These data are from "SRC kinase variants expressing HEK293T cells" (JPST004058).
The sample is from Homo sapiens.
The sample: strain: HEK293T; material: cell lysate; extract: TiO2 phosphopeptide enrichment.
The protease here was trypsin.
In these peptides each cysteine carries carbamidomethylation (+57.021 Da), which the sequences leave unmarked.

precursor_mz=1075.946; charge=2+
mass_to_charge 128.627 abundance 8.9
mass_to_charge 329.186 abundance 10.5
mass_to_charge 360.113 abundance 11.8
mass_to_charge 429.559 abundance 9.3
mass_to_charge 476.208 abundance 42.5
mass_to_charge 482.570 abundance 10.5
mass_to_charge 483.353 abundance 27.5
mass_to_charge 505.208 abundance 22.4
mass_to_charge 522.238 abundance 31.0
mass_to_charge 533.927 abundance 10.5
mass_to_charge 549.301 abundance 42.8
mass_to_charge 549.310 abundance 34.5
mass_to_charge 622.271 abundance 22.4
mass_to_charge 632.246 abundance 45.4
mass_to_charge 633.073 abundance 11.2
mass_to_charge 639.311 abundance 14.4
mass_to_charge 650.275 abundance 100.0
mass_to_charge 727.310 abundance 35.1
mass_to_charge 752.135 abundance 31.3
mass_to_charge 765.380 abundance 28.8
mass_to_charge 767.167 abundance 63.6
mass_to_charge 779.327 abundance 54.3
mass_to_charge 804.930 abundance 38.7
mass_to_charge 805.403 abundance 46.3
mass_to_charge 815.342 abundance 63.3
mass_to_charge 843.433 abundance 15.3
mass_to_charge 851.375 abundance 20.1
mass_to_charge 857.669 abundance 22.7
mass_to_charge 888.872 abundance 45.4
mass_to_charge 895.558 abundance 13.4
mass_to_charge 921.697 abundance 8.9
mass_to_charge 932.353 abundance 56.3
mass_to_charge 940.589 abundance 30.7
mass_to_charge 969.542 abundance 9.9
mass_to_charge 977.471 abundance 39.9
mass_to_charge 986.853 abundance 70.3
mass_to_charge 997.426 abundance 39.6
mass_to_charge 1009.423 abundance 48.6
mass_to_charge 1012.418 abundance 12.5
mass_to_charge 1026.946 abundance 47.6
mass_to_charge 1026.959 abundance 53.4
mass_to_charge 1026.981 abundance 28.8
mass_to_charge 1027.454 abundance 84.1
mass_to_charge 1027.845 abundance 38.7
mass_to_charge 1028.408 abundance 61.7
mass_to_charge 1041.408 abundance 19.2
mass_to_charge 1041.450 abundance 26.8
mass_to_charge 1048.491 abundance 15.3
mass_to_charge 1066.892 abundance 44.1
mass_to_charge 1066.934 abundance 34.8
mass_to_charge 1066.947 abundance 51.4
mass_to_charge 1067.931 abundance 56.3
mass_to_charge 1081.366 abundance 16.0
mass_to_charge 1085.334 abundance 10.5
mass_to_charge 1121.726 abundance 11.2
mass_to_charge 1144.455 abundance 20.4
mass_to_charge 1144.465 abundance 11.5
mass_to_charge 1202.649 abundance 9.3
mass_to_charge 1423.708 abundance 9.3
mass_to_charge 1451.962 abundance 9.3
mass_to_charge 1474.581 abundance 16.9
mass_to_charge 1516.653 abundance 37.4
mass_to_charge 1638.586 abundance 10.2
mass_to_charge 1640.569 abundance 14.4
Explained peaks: y5 549.310 | b6 650.275 | y7 765.380 | b7 779.327 | y14(2+) 815.342 | y15(2+) 888.872 | y9 977.471 | precursor-H3PO4(2+) 1026.959 | precursor-H3PO4(2+) M+1 1027.454 | precursor-H2O(2+) 1066.934 | y10 1144.455
Proposed sequence: SASEFQELDS(ph)PDDTMGTIK, 90%
Molecular formula: C86H136N21O39PS
Bond coverage: 8 of 18
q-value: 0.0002
Protein's organism: Homo sapiens
Order taken from the database: S1-E4, L8-D9, P11-D12, D13-T14, M15-K19